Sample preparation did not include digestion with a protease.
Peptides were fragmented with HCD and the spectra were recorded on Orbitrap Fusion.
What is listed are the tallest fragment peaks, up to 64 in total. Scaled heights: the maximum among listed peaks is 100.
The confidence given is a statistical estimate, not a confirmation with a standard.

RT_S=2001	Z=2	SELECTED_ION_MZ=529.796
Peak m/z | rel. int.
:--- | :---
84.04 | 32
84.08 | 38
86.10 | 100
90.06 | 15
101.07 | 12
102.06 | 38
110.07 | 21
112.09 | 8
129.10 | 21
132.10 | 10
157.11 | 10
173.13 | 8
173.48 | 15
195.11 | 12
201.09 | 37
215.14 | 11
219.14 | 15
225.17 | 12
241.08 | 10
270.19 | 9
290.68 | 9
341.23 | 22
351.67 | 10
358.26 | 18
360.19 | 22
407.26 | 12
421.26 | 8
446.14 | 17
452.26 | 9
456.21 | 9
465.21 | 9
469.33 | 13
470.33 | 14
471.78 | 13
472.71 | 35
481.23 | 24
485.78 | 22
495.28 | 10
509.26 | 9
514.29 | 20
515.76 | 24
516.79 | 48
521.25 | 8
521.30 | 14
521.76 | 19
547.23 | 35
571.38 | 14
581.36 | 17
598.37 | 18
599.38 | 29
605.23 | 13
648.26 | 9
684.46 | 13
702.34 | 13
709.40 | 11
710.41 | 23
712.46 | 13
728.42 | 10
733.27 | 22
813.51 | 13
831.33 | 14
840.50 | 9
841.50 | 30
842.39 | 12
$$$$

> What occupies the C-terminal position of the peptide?
A, alanine.

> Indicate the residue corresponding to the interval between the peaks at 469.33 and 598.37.
The difference is 129.04, which corresponds to glutamate (E), residue mass 129.04.

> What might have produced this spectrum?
{"RLAKELEEA": "99%"}

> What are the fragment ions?
y1 at 90.06; b2 at 270.19; b3 at 341.23; b4 at 469.33; b5 at 598.37; b7 at 840.50; y2-H2O at 201.09; b5-H2O++ at 290.68; immonium E-H2O at 84.04; immonium K-NH3 at 84.08; immonium L/I at 86.10; immonium E at 102.06; immonium R-NH3 at 112.09